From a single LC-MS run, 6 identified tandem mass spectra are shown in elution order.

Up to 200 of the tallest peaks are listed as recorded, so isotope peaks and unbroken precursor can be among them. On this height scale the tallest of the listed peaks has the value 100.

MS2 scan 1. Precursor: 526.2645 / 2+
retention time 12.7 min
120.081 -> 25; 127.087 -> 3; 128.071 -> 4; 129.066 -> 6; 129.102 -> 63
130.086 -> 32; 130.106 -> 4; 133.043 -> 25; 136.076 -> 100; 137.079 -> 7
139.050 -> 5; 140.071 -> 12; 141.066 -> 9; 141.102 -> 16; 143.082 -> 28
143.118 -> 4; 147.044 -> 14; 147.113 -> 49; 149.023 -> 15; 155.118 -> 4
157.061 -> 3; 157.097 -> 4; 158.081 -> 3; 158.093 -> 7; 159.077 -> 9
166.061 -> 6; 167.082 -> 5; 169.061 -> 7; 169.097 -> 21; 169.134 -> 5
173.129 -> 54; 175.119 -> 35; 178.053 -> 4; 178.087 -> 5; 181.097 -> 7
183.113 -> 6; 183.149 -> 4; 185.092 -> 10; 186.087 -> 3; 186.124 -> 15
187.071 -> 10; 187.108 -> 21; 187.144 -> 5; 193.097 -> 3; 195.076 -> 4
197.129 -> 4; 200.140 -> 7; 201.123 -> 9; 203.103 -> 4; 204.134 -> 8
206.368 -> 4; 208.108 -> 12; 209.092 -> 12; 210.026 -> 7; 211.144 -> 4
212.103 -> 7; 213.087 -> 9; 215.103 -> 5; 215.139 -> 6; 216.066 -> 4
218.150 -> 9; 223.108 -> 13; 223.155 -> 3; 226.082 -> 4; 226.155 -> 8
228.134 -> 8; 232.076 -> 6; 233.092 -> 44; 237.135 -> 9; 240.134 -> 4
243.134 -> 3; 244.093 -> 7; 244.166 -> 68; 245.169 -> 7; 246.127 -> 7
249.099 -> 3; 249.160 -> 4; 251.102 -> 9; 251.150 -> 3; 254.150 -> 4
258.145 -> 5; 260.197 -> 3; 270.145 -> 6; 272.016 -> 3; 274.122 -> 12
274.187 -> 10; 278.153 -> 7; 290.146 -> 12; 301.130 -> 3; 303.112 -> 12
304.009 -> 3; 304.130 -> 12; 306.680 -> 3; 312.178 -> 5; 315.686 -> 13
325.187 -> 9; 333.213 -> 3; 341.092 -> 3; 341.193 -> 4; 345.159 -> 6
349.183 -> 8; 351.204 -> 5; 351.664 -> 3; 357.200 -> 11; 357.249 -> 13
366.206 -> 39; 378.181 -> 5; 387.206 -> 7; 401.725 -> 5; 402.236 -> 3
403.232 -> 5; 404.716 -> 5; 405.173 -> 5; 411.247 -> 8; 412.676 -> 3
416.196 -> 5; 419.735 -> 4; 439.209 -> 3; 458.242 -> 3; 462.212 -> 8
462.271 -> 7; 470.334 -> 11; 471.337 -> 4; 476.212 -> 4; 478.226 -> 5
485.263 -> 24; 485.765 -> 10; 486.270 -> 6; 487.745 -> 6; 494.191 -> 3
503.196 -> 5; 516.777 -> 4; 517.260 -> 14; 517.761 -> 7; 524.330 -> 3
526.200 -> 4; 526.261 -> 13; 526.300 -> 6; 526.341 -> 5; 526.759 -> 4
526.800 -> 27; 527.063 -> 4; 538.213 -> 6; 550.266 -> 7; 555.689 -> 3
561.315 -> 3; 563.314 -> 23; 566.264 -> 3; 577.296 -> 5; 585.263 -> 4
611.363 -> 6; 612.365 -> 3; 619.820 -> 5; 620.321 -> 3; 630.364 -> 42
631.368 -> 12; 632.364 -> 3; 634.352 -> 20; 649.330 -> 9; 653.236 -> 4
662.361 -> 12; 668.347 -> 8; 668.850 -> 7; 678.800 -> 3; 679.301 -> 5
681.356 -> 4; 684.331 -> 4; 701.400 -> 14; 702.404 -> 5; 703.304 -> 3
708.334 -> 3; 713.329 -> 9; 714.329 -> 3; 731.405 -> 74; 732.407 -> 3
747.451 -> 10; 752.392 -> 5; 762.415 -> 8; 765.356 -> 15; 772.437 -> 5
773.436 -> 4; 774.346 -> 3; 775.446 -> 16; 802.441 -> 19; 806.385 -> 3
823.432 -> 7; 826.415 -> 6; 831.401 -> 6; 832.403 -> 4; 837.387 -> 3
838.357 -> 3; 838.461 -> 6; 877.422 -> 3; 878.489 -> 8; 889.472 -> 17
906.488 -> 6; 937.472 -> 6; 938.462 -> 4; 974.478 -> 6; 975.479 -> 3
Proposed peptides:
  QPIYM[+15.9949]EVR (highly likely, 90%)
Fragment matches: 136.076 Y immonium | 137.079 Y immonium isotope | 158.093 y(1)-17 | 175.119 y(1) | 208.108 b(2)-18 | 209.092 b(2)-17 | 274.187 y(2) | 403.232 y(3) | 486.270 y(4)-64 | 517.260 prec-18(2+) | 517.761 prec-18(2+) isotope | 550.266 y(4) | 649.330 y(5)-64 | 713.329 y(5) | 714.329 y(5) isotope | 762.415 y(6)-64 | 826.415 y(6)
Probably mixed in: INAANYASVK (2+, m/z 525.78): 147.113 y(1) | 228.134 b(2) | 333.213 y(3) | 681.356 y(6) | 752.392 y(7) | 823.432 y(8) | 937.472 y(9)

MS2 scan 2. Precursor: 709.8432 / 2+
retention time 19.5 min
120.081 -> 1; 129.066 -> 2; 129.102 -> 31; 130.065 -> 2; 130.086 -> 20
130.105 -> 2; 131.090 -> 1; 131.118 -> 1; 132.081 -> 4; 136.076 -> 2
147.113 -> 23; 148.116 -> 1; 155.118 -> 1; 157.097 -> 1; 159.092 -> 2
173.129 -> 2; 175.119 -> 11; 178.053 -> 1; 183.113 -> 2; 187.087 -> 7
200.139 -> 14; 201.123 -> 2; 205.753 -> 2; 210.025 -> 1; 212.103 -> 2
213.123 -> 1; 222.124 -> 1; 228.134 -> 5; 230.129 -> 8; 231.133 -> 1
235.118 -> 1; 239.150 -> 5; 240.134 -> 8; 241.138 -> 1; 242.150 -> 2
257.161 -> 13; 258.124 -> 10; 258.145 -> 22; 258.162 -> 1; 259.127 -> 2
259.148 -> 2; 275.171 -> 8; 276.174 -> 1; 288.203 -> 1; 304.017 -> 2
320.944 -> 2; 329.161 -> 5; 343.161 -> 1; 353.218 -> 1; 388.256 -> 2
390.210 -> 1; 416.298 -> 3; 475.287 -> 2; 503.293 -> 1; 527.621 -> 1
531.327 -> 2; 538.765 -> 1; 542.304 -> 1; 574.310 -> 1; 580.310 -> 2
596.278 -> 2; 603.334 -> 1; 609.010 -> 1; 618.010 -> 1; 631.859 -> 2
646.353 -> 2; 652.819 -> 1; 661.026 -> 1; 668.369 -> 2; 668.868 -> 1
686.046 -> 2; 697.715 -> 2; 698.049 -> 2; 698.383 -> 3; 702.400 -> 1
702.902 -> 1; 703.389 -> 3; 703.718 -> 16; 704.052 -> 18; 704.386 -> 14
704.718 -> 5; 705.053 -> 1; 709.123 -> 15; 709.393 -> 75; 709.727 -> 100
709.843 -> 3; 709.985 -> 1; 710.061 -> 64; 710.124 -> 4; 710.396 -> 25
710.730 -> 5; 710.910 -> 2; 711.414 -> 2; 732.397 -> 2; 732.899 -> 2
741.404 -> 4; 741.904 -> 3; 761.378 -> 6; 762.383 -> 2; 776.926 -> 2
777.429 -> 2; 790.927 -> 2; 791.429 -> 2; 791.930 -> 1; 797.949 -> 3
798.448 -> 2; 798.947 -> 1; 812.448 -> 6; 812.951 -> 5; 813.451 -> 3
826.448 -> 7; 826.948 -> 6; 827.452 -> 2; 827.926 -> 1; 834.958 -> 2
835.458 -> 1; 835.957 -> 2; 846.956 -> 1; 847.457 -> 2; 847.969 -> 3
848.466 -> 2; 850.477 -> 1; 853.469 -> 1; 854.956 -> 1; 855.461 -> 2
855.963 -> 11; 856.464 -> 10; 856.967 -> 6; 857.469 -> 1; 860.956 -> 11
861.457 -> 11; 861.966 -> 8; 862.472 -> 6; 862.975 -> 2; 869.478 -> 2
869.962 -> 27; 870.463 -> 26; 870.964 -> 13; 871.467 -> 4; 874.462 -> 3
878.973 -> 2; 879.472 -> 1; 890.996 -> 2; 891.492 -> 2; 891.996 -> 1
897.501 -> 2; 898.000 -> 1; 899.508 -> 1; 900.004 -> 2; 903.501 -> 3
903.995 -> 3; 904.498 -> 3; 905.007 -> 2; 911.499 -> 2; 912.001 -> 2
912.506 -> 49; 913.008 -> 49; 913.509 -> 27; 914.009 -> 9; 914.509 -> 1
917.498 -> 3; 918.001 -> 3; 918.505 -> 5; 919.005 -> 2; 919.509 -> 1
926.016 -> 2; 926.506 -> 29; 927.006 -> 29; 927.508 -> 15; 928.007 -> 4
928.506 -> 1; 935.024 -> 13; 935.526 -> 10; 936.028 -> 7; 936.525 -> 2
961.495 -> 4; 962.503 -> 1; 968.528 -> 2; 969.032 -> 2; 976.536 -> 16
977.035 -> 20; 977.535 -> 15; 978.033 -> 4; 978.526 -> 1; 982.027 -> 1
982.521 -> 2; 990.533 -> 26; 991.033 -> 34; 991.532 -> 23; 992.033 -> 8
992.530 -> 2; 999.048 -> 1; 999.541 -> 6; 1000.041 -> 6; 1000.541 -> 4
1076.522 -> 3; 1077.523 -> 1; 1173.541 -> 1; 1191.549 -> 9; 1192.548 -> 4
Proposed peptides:
  NLDDSIDDDKLR (highly likely, 90%)
Fragment matches: 175.119 y(1) | 200.139 a(2) | 228.134 b(2) | 288.203 y(2) | 343.161 b(3) | 416.298 y(3) | 531.327 y(4) | 538.765 y(9)(2+) | 596.278 y(10)(2+) | 646.353 y(5) | 652.819 y(11)(2+) | 709.843 prec(2+) | 761.378 y(6) | 762.383 y(6) isotope | 874.462 y(7) | 961.495 y(8) | 962.503 y(8) isotope | 1076.522 y(9) | 1077.523 y(9) isotope | 1173.541 y(10)-18 | 1191.549 y(10) | 1192.548 y(10) isotope

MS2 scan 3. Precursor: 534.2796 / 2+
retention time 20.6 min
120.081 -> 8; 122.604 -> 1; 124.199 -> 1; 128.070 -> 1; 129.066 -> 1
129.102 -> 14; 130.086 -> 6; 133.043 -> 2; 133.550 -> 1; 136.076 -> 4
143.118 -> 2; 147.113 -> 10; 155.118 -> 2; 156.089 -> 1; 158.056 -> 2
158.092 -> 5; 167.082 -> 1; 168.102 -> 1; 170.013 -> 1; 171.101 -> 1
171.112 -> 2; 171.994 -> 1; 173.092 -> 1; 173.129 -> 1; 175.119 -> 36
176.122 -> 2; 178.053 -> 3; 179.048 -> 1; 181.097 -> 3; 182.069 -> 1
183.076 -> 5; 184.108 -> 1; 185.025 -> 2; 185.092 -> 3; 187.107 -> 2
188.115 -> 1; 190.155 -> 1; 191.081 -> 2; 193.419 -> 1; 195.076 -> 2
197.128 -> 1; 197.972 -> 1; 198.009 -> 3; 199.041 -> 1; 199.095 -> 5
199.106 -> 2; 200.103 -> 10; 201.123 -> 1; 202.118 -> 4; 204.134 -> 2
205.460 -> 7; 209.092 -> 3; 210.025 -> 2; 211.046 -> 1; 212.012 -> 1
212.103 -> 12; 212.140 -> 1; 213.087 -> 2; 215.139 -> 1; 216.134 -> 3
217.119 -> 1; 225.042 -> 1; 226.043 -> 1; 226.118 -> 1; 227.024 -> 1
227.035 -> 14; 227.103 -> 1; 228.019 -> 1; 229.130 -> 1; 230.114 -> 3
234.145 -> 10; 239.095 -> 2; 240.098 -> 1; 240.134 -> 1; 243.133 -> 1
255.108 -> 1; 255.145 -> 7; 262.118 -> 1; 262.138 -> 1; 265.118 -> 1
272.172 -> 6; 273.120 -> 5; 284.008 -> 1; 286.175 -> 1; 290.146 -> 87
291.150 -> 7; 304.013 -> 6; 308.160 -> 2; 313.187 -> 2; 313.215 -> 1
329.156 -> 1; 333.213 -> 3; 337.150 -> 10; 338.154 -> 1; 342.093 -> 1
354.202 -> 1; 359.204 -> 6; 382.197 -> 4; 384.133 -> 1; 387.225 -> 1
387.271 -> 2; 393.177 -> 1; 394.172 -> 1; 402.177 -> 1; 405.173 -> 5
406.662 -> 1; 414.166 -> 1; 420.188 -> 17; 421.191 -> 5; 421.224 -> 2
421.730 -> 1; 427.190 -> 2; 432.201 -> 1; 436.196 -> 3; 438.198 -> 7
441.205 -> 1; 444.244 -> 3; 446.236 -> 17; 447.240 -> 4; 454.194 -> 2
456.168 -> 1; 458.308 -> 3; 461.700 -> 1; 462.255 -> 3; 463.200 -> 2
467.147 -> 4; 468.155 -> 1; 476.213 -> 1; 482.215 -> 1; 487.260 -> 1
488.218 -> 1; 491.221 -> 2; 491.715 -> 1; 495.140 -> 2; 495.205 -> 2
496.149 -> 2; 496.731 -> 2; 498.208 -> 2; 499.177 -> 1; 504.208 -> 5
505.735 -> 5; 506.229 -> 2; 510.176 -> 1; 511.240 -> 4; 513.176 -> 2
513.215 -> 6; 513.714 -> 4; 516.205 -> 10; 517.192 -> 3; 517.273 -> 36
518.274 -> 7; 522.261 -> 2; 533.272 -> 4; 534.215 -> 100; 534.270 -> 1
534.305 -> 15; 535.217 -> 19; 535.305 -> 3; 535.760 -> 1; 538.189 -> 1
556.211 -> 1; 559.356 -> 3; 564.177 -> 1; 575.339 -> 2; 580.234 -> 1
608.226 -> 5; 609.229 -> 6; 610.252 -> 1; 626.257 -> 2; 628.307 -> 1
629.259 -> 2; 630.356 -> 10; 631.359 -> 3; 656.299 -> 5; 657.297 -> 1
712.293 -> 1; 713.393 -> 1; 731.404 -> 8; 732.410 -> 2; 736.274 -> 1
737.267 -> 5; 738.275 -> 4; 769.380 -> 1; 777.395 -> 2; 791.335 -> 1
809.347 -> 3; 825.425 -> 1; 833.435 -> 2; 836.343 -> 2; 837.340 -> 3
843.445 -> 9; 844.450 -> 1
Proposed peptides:
  [-17.0265]-QPQTLASSPR (almost certain, 99%)
Fragment matches: 158.092 y(1)-17 | 175.119 y(1) | 176.122 y(1) isotope | 181.097 a(2) | 191.081 b(2)-18 | 209.092 b(2) | 255.145 y(2)-17 | 272.172 y(2) | 286.175 TLA internal | 337.150 b(3) | 338.154 b(3) isotope | 359.204 y(3) | 420.188 b(4)-18 | 421.191 b(4)-18 isotope | 438.198 b(4) | 446.236 y(4) | 447.240 y(4) isotope | 517.273 y(5) | 518.274 y(5) isotope | 630.356 y(6) | 631.359 y(6) isotope | 713.393 y(7)-18 | 731.404 y(7) | 732.410 y(7) isotope

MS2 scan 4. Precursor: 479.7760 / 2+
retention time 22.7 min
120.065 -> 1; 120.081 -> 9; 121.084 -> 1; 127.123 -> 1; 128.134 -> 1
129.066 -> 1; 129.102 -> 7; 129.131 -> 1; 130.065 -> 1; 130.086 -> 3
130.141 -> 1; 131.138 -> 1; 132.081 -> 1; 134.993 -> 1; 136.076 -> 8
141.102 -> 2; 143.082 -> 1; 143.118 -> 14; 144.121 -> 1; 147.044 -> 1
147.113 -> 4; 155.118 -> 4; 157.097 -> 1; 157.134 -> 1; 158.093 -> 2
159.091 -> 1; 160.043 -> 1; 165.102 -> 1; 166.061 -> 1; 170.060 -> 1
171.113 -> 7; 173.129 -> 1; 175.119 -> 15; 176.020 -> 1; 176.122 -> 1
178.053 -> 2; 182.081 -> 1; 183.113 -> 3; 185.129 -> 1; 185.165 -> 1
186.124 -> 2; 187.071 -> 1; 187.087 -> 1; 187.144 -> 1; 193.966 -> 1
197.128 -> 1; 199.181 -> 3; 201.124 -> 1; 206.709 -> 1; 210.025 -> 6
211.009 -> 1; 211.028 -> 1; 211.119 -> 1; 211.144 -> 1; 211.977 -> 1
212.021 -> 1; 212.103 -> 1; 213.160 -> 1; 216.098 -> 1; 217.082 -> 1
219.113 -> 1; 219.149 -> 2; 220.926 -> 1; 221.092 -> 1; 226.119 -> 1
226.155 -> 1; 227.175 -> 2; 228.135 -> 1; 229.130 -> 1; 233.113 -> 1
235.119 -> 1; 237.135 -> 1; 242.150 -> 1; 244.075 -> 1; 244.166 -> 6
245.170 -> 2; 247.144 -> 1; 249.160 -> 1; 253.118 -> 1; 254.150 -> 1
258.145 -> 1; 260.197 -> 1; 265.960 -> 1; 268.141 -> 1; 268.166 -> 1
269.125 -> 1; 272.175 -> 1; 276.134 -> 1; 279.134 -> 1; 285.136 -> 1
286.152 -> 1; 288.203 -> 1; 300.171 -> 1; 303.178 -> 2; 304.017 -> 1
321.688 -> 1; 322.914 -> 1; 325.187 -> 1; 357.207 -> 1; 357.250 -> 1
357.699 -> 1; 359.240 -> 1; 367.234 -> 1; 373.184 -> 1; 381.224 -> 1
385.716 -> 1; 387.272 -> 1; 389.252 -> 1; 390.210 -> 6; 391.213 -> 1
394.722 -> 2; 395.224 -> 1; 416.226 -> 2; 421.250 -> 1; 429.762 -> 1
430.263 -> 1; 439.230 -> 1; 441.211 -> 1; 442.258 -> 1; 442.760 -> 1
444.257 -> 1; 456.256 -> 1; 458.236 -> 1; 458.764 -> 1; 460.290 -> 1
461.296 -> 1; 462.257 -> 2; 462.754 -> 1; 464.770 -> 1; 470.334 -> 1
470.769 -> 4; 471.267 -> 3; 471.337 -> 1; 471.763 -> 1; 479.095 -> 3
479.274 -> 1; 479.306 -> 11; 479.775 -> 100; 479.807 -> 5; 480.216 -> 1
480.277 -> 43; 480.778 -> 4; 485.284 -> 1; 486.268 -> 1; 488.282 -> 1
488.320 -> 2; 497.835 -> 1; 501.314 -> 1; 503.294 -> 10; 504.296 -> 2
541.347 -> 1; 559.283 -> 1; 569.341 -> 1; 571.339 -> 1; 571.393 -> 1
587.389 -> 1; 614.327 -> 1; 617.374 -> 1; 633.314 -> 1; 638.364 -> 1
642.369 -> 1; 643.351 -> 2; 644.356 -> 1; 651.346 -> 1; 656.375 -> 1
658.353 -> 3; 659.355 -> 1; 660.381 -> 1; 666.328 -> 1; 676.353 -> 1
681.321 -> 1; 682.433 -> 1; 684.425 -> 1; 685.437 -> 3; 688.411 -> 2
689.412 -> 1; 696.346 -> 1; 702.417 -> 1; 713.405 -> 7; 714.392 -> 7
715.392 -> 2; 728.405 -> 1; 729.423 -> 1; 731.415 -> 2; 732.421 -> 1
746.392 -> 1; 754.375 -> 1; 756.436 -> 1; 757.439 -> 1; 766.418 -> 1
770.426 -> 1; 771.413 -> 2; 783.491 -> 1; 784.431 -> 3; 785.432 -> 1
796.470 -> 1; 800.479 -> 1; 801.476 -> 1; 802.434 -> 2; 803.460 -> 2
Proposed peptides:
  REGILQSR (highly likely, 85%)
  none of these (less likely, 15%)
Fragment matches: 158.093 y(1)-17 | 175.119 y(1) | 176.122 y(1) isotope | 268.141 b(2)-18 | 269.125 b(2)-17 | 286.152 b(2) | 373.184 y(3)-17 | 390.210 y(3) | 391.213 y(3) isotope | 439.230 b(4)-17 | 456.256 b(4) | 470.769 prec-18(2+) | 471.267 prec-18(2+) isotope | 479.775 prec(2+) | 480.277 prec(2+) isotope | 480.778 prec(2+) 2nd isotope | 485.284 y(4)-18 | 486.268 y(4)-17 | 503.294 y(4) | 504.296 y(4) isotope | 541.347 a(5) | 569.341 b(5) | 656.375 y(6)-17 | 756.436 a(7) | 757.439 a(7) isotope | 766.418 b(7)-18 | 784.431 b(7) | 785.432 b(7) isotope

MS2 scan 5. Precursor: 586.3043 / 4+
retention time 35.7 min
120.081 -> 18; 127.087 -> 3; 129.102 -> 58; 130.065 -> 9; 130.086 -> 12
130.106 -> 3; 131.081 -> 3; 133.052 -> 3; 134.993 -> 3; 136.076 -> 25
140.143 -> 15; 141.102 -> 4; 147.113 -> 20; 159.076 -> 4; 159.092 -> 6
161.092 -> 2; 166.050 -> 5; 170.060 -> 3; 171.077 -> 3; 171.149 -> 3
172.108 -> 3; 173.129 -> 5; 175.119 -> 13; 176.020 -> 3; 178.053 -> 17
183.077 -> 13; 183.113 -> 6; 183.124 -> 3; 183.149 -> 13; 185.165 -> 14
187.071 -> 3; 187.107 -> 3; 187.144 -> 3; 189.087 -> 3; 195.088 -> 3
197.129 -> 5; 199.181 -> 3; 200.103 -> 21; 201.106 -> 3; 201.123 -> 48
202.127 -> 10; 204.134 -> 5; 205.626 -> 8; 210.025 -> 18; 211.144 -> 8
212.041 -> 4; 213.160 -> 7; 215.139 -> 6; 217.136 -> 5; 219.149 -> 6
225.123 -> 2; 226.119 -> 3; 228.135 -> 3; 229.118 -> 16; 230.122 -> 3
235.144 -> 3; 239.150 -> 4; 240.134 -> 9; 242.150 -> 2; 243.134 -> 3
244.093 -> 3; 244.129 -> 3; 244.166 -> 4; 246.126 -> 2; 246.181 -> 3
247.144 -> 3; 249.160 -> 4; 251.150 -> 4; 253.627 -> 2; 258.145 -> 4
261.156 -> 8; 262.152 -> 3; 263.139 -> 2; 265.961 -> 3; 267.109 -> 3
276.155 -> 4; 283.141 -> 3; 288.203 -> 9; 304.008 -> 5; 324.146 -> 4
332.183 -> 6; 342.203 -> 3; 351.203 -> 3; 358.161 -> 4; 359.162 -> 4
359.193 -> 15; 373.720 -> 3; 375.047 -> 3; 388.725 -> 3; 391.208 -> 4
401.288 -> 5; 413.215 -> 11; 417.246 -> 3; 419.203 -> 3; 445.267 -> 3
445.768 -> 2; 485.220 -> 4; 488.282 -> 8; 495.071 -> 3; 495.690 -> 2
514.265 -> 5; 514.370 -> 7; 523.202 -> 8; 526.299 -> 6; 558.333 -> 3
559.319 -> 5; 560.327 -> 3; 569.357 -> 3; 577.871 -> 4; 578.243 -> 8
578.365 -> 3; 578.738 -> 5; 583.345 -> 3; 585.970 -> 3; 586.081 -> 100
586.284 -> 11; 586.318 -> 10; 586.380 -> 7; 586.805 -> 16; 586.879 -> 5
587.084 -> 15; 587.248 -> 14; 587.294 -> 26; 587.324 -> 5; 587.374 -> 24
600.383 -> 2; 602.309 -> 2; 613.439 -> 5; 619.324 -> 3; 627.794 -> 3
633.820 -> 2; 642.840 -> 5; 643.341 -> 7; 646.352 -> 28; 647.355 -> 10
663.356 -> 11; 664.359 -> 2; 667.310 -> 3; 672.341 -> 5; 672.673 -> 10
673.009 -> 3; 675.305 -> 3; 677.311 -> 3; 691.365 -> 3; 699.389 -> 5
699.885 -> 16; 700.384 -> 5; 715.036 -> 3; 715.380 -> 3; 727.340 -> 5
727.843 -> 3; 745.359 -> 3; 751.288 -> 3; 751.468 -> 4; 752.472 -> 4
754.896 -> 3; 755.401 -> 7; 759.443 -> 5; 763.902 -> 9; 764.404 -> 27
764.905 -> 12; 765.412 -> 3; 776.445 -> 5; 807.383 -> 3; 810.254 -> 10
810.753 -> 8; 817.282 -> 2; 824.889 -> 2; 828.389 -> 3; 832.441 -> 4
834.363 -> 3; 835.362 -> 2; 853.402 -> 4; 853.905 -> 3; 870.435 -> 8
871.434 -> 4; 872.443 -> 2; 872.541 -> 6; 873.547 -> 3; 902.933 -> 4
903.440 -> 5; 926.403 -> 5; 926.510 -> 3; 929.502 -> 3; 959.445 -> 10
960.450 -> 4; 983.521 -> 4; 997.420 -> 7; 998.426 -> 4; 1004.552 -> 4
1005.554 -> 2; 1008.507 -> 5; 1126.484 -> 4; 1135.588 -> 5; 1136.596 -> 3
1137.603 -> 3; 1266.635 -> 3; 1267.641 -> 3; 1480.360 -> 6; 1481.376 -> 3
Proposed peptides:
  AQKPLVGHNMMMDLLHLHEK (almost certain, 99%)
Fragment matches: 129.102 y(1)-18 | 130.086 y(1)-17 | 130.106 y(1)-18 isotope | 147.113 y(1) | 172.108 a(2) | 183.077 b(2)-17 | 200.103 b(2) | 201.106 b(2) isotope | 258.145 y(2)-18 | 261.156 b(5)-17(2+) | 276.155 y(2) | 332.183 y(5)(2+) | 388.725 y(6)(2+) | 413.215 y(3) | 445.267 y(7)(2+) | 445.768 y(7)(2+) isotope | 526.299 y(4) | 633.820 y(10)(2+) | 663.356 y(5) | 664.359 y(5) isotope | 672.341 y(17)(3+) | 672.673 y(17)(3+) isotope | 673.009 y(17)(3+) 2nd isotope | 715.036 y(18)(3+) | 727.340 b(13)(2+) | 727.843 b(13)(2+) isotope | 776.445 y(6) | 824.889 y(13)(2+) | 853.402 y(14)(2+) | 853.905 y(14)(2+) isotope | 902.933 y(15)(2+) | 903.440 y(15)(2+) isotope | 1004.552 y(8) | 1005.554 y(8) isotope | 1135.588 y(9) | 1136.596 y(9) isotope | 1137.603 y(9) 2nd isotope | 1266.635 y(10) | 1267.641 y(10) isotope

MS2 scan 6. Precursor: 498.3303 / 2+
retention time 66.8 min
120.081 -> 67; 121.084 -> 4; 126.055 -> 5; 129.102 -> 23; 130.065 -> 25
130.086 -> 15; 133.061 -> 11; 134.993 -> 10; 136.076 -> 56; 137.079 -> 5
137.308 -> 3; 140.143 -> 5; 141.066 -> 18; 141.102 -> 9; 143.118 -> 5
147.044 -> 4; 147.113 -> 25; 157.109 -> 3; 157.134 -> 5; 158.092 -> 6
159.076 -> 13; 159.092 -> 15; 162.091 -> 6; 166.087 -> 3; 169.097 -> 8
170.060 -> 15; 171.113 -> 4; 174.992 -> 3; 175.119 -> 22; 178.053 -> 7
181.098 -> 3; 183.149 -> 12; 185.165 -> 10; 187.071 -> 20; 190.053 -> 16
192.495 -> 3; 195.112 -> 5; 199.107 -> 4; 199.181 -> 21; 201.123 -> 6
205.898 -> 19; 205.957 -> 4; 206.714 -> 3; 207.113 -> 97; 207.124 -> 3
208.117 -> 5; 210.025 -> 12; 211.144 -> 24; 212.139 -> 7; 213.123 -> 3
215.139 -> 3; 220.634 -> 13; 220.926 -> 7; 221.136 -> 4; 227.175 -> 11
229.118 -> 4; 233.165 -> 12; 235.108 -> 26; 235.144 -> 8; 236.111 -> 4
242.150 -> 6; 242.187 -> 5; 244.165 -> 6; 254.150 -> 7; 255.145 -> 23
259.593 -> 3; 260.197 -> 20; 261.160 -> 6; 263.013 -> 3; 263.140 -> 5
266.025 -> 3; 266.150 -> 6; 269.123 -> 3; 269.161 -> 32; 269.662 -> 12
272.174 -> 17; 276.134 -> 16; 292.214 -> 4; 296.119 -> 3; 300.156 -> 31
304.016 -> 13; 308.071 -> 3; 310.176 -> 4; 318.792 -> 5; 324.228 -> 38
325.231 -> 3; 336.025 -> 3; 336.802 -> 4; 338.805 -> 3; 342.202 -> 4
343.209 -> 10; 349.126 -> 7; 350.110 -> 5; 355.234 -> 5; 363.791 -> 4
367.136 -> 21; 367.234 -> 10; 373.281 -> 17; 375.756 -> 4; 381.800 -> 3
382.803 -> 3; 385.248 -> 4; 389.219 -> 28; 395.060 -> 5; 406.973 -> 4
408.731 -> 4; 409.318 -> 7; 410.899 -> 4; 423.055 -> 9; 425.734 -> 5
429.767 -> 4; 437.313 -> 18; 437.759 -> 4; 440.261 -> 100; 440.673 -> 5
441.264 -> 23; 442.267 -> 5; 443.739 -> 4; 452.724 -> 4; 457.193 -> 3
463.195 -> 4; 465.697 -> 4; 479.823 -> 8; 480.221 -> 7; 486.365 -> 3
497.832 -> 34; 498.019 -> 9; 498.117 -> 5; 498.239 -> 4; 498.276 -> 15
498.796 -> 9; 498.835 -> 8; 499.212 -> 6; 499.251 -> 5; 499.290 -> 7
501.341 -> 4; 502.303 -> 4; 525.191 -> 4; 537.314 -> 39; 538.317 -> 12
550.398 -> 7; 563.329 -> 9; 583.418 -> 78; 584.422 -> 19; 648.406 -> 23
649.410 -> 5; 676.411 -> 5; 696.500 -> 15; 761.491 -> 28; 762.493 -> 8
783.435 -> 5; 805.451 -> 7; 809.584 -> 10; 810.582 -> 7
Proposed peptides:
  ADLIPLLLK (almost certain, 99%)
Fragment matches: 129.102 y(1)-18 | 130.086 y(1)-17 | 147.113 y(1) | 159.076 a(2) | 187.071 b(2) | 242.187 y(2)-18 | 260.197 y(2) | 292.214 y(5)(2+) | 300.156 b(3) | 373.281 y(3) | 486.365 y(4) | 583.418 y(5) | 584.422 y(5) isotope | 696.500 y(6) | 809.584 y(7) | 810.582 y(7) isotope

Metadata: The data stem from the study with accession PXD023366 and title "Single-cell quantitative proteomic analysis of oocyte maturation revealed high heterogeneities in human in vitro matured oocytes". The sample was sourced from Homo sapiens. Single oocytes lysed in RapiGest, reduced with DTT, alkylated with iodoacetamide, digested with trypsin, desalted on StageTips; label-free LC-MS/MS on a Q Exactive HF. Sample conditions: material: oocyte (single cell); time: germinal vesicle stage; treatment: none (immature). Peptides were generated by digestion with trypsin. Acquired on Q Exactive HF with HCD.